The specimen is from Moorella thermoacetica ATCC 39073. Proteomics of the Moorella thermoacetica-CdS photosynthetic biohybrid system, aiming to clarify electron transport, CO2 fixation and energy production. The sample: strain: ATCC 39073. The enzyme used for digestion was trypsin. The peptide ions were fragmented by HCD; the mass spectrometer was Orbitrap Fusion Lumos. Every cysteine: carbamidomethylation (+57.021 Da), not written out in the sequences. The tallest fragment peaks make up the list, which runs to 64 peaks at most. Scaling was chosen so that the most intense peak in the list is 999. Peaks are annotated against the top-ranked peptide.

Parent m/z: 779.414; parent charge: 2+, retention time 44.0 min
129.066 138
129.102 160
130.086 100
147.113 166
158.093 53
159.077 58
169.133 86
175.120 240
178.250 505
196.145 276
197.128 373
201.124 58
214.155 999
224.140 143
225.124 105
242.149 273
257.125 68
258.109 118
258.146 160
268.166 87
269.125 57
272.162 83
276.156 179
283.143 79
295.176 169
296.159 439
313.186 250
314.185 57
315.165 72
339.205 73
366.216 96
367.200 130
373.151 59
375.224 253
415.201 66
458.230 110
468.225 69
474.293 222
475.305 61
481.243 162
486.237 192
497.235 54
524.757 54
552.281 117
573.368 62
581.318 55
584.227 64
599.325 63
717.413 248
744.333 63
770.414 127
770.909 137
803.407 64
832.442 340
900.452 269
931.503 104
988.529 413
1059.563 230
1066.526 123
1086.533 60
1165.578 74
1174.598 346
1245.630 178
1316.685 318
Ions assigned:
int(AG)	129.066
y1-18	129.102
y1-17	130.086
y1	147.113
a2	214.155
b2-18	224.140
b2-17	225.124
b2	242.149
int(AAN(deam))	258.109
y2-18	258.146
y2	276.156
b3-18	295.176
b3-17	296.159
b3	313.186
b4-18	366.216
b4-17	367.200
y3	375.224
y4	474.293
b5-18	481.243
b6-18	552.281
y5	573.368
y7	717.413
prec-18^2	770.414
prec-17^2	770.909
y8	832.442
y9	931.503
y10	988.529
y11	1059.563
b12-18	1066.526
b13-18	1165.578
y12	1174.598
y13	1245.630
y14	1316.685
Ranked matches: {"QIAAN(deam)AGVDGSVVVEK": "99%"}
Explained intensity: 67%
Bond coverage: 13 of 15
Neutral mass: 1556.813 Da
Order not fixed by the main ion series: Q1-I2, G10-S11